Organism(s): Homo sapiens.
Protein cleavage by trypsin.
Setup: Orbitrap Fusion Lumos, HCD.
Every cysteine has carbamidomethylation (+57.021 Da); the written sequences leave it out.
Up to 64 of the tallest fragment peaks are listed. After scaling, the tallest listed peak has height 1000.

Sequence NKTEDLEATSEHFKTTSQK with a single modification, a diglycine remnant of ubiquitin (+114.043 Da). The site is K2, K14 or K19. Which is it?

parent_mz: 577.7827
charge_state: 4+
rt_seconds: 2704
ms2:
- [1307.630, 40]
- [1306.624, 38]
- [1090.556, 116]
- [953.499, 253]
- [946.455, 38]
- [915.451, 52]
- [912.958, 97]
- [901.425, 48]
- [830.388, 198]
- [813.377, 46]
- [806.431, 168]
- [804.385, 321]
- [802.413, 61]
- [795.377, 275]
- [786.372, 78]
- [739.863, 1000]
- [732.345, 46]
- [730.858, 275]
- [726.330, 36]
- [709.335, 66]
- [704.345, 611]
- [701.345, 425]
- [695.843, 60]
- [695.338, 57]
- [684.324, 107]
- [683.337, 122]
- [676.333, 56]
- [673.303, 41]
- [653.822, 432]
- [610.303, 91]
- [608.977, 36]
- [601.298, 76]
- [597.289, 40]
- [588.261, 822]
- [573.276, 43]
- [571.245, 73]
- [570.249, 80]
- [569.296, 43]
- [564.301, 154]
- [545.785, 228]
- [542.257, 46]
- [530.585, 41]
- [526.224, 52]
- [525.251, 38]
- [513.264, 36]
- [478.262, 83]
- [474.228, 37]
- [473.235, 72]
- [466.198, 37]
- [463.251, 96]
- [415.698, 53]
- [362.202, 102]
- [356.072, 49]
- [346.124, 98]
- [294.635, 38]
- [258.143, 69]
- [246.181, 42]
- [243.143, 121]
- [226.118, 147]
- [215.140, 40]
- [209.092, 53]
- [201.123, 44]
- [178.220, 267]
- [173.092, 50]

Site = K14; peptide = NKTEDLEATSEHFK(gg)TTSQK. The ion evidence from y3 at 362.202, y4 at 463.251 and y5 at 564.301 matches a modified K14 and not a modification on K19. K14 accounts for b5 at 588.261, y11^2+ at 704.345 and y12^2+ at 739.863, which K2 cannot do.

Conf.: very strong
Peak assignments:
173.092,y3-NH3^2+
226.118,b2-NH3
243.143,b2
258.143,y2-NH3
294.635,b5^2+
346.124,int TED
362.202,y3
415.698,b7^2+
463.251,y4
473.235,b4
545.785,y8^2+
564.301,y5
570.249,b5-H2O
573.276,precursor-H2O^4+
588.261,b5
601.298,y9-H2O^2+
610.303,y9^2+
653.822,y10^2+
683.337,b6-H2O
684.324,b6-NH3
695.338,y11-H2O^2+
695.843,y11-H2O^2+ isotope
701.345,b6
704.345,y11^2+
730.858,y12-H2O^2+
739.863,y12^2+
795.377,y13-H2O^2+
804.385,y13^2+
806.431,y6
830.388,b7
901.425,b8
953.499,y7
1090.556,y8
1306.624,y10
1307.630,y10 isotope